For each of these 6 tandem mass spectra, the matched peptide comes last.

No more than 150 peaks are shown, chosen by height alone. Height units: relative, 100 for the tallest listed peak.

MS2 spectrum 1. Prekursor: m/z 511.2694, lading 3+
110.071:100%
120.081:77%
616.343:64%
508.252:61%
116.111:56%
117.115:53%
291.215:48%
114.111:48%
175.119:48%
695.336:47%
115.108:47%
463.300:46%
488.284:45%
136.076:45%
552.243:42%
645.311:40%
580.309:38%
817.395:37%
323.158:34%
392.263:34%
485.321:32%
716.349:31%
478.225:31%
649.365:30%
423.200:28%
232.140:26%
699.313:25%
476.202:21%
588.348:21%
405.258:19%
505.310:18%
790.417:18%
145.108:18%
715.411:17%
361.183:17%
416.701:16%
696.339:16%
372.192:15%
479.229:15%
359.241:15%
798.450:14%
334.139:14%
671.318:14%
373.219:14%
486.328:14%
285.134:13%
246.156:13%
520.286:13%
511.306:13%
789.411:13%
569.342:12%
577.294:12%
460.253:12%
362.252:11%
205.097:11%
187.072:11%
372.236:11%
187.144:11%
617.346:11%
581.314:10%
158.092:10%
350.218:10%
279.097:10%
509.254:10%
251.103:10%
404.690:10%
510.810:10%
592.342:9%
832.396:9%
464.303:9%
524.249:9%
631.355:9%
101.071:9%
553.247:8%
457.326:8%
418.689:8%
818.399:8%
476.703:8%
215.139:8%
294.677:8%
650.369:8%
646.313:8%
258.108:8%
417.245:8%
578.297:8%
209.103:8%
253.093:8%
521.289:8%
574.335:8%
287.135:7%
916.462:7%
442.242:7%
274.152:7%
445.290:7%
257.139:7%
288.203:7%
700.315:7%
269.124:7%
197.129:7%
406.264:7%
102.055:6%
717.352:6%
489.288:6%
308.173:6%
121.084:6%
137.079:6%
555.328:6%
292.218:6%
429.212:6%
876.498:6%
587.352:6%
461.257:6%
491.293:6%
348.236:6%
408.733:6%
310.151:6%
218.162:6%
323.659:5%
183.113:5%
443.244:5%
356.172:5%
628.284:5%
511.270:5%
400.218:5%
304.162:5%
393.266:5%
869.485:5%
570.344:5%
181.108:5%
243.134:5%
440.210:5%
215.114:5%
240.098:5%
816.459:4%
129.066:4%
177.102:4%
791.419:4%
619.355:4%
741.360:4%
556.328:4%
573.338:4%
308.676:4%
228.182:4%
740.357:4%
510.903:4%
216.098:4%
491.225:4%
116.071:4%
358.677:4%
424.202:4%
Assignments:
175.119	y1
232.140	y2
361.183	y3
508.252	y4
645.311	y5
323.158	y5^2
716.349	y6
358.677	y6^2
817.395	y7
916.462	y8
246.156	b1
359.241	b2
488.284	b3
616.343	b4
715.411	b5
816.459	b6
158.092	y1-NH3
215.114	y2-NH3
491.225	y4-NH3
628.284	y5-NH3
798.450	b6-H2O
869.485	b7-H2O
218.162	a1
588.348	a4
511.270	parent^3
181.108	internal-AH-CO
187.072	internal-EG
209.103	internal-AH
215.139	internal-LE-CO
240.098	internal-EQ-H2O
243.134	internal-LE
257.139	internal-HF-CO
258.108	internal-EQ
285.134	internal-HF
310.151	internal-TAH
334.139	internal-FEG
356.172	internal-AHF
400.218	internal-QVTA
101.071	imm Q
102.055	imm E
110.071	imm H
120.081	imm F
145.108	cleaved tag
114.111	reporter ion
115.108	reporter ion
116.111	reporter ion
117.115	reporter ion
121.084	imm F isotope
323.659	y5^2 isotope
489.288	b3 isotope
509.254	y4 isotope
617.346	b4 isotope
646.313	y5 isotope
717.352	y6 isotope
818.399	y7 isotope
Plausible peptides: {"(+144.10)-TLEQVTAHFEGR": 0.99}
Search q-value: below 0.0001

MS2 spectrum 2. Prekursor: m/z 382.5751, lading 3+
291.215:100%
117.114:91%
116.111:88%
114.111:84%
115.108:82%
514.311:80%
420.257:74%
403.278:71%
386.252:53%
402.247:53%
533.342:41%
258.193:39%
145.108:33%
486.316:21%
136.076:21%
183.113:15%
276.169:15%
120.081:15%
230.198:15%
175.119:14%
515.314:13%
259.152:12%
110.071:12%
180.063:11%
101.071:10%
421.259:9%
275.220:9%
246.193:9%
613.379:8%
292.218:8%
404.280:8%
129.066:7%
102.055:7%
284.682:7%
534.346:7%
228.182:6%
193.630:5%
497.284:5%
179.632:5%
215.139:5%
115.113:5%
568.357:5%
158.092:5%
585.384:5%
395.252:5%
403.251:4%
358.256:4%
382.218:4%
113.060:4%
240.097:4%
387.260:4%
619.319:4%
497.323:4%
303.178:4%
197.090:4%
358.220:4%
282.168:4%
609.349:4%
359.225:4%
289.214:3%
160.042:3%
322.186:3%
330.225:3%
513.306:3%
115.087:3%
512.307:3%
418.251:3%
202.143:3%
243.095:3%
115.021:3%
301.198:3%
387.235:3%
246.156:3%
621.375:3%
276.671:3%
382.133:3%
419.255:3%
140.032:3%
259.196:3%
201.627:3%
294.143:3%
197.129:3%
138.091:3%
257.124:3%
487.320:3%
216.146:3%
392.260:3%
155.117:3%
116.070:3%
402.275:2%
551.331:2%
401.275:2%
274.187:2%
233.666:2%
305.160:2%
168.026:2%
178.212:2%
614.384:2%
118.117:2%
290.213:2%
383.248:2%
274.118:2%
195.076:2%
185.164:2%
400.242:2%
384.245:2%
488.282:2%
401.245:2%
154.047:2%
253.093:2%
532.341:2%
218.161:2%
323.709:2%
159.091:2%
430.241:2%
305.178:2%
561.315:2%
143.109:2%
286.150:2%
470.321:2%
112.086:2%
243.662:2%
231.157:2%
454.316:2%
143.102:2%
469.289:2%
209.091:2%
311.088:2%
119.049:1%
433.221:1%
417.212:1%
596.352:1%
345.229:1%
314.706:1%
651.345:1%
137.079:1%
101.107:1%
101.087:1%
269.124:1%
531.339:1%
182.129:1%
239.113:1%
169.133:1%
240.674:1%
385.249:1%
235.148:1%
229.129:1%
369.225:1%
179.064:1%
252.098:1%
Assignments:
291.215	y1
420.257	y2
533.342	y3
258.193	b1
386.252	b2
514.311	b3
613.379	b4
274.187	y1-NH3
402.247	y2-H2O
201.627	y2-H2O^2
369.225	b2-NH3
497.284	b3-NH3
596.352	b4-NH3
230.198	a1
358.256	a2
486.316	a3
585.384	a4
229.129	internal-QQ-CO
257.124	internal-QQ
101.071	imm Q
102.055	imm E
145.108	cleaved tag
114.111	reporter ion
115.108	reporter ion
115.113	reporter ion
116.111	reporter ion
117.114	reporter ion
118.117	reporter ion isotope
259.196	b1 isotope
292.218	y1 isotope
403.251	y2-H2O isotope
421.259	y2 isotope
487.320	a3 isotope
515.314	b3 isotope
534.346	y3 isotope
614.384	b4 isotope
Plausible peptides: {"(+144.10)-LQQVLEK(+144.10)": 0.98}
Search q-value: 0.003

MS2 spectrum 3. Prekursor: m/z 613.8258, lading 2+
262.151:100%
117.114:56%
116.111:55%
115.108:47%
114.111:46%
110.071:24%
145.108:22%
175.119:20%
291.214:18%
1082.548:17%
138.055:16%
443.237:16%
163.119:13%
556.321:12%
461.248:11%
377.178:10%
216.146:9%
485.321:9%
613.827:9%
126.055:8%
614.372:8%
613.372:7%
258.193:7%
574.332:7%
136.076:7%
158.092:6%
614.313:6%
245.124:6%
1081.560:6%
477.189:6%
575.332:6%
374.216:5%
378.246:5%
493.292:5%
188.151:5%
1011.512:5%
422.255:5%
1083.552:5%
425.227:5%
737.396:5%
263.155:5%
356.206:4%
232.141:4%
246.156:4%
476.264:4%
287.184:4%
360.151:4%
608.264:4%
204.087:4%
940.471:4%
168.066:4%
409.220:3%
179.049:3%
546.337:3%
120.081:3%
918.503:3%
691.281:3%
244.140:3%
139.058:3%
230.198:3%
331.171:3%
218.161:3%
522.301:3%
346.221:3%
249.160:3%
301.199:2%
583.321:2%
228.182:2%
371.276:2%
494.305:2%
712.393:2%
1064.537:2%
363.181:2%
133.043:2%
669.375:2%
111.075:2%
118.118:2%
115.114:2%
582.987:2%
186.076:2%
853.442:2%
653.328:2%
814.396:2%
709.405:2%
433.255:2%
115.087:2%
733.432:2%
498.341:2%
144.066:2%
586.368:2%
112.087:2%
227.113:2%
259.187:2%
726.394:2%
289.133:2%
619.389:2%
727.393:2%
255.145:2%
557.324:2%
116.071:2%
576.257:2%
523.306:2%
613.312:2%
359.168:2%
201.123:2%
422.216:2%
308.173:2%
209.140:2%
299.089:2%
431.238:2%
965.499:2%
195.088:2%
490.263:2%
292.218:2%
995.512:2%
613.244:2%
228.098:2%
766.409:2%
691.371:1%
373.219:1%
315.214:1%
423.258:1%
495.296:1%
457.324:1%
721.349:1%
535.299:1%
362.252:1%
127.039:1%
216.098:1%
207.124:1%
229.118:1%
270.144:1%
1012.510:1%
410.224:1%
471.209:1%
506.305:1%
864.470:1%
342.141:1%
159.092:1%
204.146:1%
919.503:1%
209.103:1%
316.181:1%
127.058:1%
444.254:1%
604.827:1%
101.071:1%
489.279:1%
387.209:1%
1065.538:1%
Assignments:
291.214	y1
378.246	y2
506.305	y3
619.389	y4
733.432	y5
864.470	y6
995.512	y7
232.141	b1
363.181	b2
608.264	b4
721.349	b5
489.279	y3-NH3
204.146	a1
604.827	parent-H2O^2
613.827	parent^2
101.071	imm Q
145.108	cleaved tag
114.111	reporter ion
115.108	reporter ion
115.114	reporter ion
116.111	reporter ion
117.114	reporter ion
118.118	reporter ion isotope
292.218	y1 isotope
Plausible peptides: {"(+144.10)-SMMNLQSK(+144.10)": 0.90}
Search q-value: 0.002

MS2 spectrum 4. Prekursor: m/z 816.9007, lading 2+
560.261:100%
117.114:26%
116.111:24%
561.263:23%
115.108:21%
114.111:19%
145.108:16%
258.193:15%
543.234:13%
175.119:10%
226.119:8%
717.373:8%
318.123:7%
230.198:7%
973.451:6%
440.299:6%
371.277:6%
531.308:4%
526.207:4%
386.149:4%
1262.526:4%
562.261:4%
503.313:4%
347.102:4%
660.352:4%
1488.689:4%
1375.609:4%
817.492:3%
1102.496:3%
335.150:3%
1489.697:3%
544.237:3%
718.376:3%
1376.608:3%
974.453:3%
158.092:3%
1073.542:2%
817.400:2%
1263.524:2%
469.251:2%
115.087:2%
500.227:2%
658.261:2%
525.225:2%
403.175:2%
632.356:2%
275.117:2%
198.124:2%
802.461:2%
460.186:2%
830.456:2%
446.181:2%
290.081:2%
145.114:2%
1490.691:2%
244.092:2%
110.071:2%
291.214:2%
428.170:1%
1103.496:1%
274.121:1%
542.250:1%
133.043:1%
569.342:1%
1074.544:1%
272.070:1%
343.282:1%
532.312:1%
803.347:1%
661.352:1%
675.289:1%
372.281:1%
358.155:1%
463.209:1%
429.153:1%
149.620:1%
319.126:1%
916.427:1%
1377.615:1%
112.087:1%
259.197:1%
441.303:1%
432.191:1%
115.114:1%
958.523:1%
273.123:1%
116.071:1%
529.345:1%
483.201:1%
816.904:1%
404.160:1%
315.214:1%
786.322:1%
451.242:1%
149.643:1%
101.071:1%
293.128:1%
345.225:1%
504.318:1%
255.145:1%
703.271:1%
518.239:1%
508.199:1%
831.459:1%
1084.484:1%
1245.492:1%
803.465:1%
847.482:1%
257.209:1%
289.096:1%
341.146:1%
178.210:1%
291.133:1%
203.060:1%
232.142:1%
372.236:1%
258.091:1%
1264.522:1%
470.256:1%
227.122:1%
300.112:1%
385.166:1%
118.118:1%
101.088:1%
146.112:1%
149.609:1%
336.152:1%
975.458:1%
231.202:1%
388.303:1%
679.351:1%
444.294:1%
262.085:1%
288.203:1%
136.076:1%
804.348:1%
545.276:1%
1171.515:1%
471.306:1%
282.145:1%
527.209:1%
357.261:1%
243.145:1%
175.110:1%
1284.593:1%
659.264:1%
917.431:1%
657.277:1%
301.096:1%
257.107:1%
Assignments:
175.119	y1
335.150	y2
463.209	y3
560.261	y4
675.289	y5
803.347	y6
916.427	y7
973.451	y8
1102.496	y9
1262.526	y10
1375.609	y11
258.193	b1
371.277	b2
531.308	b3
660.352	b4
717.373	b5
830.456	b6
958.523	b7
1073.542	b8
158.092	y1-NH3
318.123	y2-NH3
446.181	y3-NH3
542.250	y4-H2O
543.234	y4-NH3
657.277	y5-H2O
658.261	y5-NH3
786.322	y6-NH3
1084.484	y9-H2O
1245.492	y10-NH3
230.198	a1
343.282	a2
503.313	a3
632.356	a4
802.461	a6
816.904	parent^2
198.124	internal-PQ-CO
226.119	internal-PQ
244.092	internal-QD
262.085	internal-C(+57.02)E-CO
272.070	internal-C(+57.02)E-H2O
274.121	internal-LC(+57.02)
289.096	internal-QC(+57.02)
290.081	internal-C(+57.02)E
341.146	internal-QDP
347.102	internal-C(+57.02)EG
386.149	internal-PQC(+57.02)
460.186	internal-LC(+57.02)EG
101.071	imm Q
112.087	imm R-NH3
133.043	imm C(cam)
145.108	cleaved tag
114.111	reporter ion
115.108	reporter ion
115.114	reporter ion
116.111	reporter ion
117.114	reporter ion
118.118	reporter ion isotope
146.112	cleaved tag isotope
227.122	internal-PQ isotope
231.202	a1 isotope
259.197	b1 isotope
319.126	y2-NH3 isotope
336.152	y2 isotope
372.281	b2 isotope
504.318	a3 isotope
532.312	b3 isotope
544.237	y4-NH3 isotope
561.263	y4 isotope
562.261	y4 2nd isotope
659.264	y5-NH3 isotope
661.352	b4 isotope
718.376	b5 isotope
803.465	a6 isotope
804.348	y6 isotope
831.459	b6 isotope
917.431	y7 isotope
974.453	y8 isotope
975.458	y8 2nd isotope
1074.544	b8 isotope
1103.496	y9 isotope
1263.524	y10 isotope
1264.522	y10 2nd isotope
1376.608	y11 isotope
1377.615	y11 2nd isotope
Plausible peptides: {"(+144.10)-LLC(+57.02)EGLQDPQC(+57.02)R": 0.99}
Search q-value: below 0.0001

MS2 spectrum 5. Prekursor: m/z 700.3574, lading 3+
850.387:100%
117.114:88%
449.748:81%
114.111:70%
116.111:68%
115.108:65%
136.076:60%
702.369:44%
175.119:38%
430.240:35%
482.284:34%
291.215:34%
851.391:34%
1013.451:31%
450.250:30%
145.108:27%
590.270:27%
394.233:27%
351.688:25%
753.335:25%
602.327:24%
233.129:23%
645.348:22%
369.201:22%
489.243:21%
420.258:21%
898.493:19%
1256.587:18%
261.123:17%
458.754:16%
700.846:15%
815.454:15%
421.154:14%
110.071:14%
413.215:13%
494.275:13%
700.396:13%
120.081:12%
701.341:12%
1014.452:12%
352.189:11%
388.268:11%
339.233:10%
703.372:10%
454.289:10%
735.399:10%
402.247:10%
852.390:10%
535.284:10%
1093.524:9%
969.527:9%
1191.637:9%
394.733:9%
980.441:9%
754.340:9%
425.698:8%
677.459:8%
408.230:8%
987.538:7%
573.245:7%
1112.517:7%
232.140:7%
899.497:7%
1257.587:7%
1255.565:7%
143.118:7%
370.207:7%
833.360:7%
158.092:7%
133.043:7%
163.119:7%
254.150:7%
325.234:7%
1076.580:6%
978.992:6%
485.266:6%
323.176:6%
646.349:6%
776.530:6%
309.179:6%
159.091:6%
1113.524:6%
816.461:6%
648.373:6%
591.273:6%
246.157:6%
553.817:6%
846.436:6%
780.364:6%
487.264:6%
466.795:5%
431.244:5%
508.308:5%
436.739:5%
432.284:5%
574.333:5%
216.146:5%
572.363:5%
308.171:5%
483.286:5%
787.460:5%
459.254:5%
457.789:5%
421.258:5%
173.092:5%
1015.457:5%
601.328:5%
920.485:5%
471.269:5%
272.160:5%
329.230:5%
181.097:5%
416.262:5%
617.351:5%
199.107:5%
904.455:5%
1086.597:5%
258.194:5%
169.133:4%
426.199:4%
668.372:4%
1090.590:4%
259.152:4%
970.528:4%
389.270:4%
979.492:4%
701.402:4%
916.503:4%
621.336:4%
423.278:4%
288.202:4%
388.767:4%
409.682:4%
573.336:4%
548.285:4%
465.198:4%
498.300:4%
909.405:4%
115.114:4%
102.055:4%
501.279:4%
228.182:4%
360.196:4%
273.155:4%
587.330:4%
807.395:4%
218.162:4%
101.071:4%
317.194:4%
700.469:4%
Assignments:
175.119	y1
430.240	y4
590.270	y5
753.335	y6
850.387	y7
425.698	y7^2
1013.451	y8
1112.517	y9
232.140	b1
369.201	b2
482.284	b3
645.348	b4
323.176	b4^2
702.369	b5
351.688	b5^2
815.454	b6
408.230	b6^2
916.503	b7
458.754	b7^2
987.538	b8
494.275	b8^2
1086.597	b9
158.092	y1-NH3
413.215	y4-NH3
573.245	y5-NH3
833.360	y7-NH3
898.493	b7-H2O
449.748	b7-H2O^2
969.527	b8-H2O
485.266	b8-H2O^2
454.289	a3
617.351	a4
787.460	a6
173.092	internal-TA
181.097	internal-PT-H2O
199.107	internal-PT
233.129	internal-YP-CO
254.150	internal-GIT-H2O
261.123	internal-YP
272.160	internal-GIT
421.154	internal-PYC(+57.02)
110.071	imm H
133.043	imm C(cam)
136.076	imm Y
145.108	cleaved tag
114.111	reporter ion
115.108	reporter ion
115.114	reporter ion
116.111	reporter ion
117.114	reporter ion
352.189	b5^2 isotope
370.207	b2 isotope
426.199	y7^2 isotope
431.244	y4 isotope
450.250	b7-H2O^2 isotope
459.254	b7^2 isotope
483.286	b3 isotope
591.273	y5 isotope
646.349	b4 isotope
703.372	b5 isotope
754.340	y6 isotope
816.461	b6 isotope
851.391	y7 isotope
852.390	y7 2nd isotope
899.497	b7-H2O isotope
970.528	b8-H2O isotope
1014.452	y8 isotope
1015.457	y8 2nd isotope
1113.524	y9 isotope
Plausible peptides: {"(+144.10)-SHLYGITAVYPYC(+57.02)PTGR": 0.99}
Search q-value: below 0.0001

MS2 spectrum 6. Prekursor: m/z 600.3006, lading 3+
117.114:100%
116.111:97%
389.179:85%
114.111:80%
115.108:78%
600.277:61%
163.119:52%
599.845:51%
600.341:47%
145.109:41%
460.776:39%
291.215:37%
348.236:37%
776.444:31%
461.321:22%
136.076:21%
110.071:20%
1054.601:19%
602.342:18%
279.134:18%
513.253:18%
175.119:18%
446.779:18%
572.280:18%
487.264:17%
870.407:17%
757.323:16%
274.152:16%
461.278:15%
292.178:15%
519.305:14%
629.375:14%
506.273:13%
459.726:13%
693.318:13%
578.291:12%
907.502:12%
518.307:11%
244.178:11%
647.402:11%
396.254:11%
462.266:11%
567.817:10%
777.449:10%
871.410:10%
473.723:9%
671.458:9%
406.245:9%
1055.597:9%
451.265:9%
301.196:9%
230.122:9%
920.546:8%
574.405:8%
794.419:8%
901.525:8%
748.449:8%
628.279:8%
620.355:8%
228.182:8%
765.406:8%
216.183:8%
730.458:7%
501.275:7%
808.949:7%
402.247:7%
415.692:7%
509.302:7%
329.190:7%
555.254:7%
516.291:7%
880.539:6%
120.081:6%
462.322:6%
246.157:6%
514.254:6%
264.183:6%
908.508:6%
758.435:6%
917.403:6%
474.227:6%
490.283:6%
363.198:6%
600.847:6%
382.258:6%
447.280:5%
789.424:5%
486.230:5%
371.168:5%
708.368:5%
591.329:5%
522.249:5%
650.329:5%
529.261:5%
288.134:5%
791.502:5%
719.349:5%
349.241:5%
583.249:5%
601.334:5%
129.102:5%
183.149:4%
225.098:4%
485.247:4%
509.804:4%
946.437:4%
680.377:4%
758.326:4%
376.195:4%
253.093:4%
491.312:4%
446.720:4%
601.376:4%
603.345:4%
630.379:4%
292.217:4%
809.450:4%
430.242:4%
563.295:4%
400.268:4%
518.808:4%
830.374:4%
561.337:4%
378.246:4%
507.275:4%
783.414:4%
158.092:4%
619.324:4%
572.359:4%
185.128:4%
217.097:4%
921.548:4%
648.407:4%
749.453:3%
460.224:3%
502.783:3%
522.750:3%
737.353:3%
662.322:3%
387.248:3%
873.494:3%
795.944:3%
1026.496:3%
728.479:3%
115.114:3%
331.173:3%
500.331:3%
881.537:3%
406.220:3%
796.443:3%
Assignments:
291.215	y1
406.245	y2
578.291	y4
693.318	y5
830.374	y6
415.692	y6^2
917.403	y7
292.178	b1
406.220	b2
519.305	b3
620.355	b4
783.414	b5
602.342	b4-H2O
765.406	b5-H2O
264.183	a1
491.312	a3
110.071	imm H
120.081	imm F
136.076	imm Y
145.109	cleaved tag
114.111	reporter ion
115.108	reporter ion
115.114	reporter ion
116.111	reporter ion
117.114	reporter ion
292.217	y1 isotope
603.345	b4-H2O isotope
Plausible peptides: {"(+144.10)-FNLTYVSHDGDDK(+144.10)": 0.99}
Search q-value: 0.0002

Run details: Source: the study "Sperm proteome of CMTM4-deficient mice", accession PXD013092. organism=Mus musculus. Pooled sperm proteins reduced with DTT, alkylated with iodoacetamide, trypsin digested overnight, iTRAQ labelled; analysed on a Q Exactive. The protease used was trypsin. The measurements were made on Q Exactive.